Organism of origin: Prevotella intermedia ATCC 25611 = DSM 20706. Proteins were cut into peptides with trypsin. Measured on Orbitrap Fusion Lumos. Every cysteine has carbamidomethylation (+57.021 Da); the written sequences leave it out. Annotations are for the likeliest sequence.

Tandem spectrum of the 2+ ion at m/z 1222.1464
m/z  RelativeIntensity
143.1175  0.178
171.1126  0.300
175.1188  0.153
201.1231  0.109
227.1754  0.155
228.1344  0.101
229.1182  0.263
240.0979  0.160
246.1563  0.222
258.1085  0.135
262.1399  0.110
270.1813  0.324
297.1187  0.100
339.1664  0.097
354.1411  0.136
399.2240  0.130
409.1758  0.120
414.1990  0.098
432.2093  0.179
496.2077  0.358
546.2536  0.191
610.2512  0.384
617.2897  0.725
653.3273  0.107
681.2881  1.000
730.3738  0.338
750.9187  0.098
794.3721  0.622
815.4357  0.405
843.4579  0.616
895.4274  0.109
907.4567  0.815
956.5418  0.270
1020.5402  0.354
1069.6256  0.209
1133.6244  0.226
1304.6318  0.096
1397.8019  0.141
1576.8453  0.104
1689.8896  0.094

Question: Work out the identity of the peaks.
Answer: 143.1175 a2 | 171.1126 b2 | 201.1231 internal VE-CO | 227.1754 internal LL | 228.1344 internal LN | 229.1182 internal VE | 240.0979 internal EQ-H2O | 258.1085 internal EQ | 262.1399 y2 | 270.1813 b3 | 399.2240 b4 | 409.1758 y3 | 414.1990 internal VEQG | 432.2093 y4-CH4SO | 496.2077 y4 | 546.2536 y5-CH4SO | 610.2512 y5 | 617.2897 y6-CH4SO | 681.2881 y6 | 730.3738 y7-CH4SO | 794.3721 y7 | 843.4579 y8-CH4SO | 907.4567 y8 | 956.5418 y9-CH4SO | 1020.5402 y9 | 1069.6256 y10-CH4SO | 1133.6244 y10 | 1397.8019 y13-CH4SO | 1689.8896 y15

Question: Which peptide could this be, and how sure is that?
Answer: GIVEQGGLNNTNLLILIANSM(ox)DK
Certainty: 99%

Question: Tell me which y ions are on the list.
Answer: y2, y3, y4, y5, y6, y7, y8, y9, y10 and y15.